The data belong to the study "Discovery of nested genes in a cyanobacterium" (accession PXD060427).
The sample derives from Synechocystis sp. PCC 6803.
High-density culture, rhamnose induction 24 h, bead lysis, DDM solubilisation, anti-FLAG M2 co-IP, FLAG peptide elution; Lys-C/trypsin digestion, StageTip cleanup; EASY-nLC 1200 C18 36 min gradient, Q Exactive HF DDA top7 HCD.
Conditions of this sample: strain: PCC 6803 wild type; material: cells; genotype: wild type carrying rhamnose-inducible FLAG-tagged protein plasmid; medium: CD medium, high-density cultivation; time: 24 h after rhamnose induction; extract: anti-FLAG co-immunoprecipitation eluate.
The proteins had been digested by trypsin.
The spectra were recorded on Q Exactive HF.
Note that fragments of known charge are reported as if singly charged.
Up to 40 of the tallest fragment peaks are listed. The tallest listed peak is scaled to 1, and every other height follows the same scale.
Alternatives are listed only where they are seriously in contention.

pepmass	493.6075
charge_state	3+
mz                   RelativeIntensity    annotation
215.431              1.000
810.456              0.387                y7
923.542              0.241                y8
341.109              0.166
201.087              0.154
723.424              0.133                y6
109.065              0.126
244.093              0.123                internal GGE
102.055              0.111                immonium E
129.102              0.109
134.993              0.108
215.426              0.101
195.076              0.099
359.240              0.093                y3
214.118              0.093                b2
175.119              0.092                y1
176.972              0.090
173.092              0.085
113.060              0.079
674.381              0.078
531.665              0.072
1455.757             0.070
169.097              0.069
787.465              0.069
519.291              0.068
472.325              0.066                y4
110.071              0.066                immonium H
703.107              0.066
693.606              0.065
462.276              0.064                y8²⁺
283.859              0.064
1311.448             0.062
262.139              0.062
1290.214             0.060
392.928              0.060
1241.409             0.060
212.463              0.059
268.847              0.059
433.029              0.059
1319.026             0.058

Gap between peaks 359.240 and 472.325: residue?
Taking the difference yields 113.085, in agreement with leucine or isoleucine (L/I), residue mass 113.084.

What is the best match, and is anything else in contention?
VNGGEVLSNHIIAR [very high]

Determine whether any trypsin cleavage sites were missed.
No site was missed.

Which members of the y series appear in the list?
y1, y3, y4, y6, y7 and y8.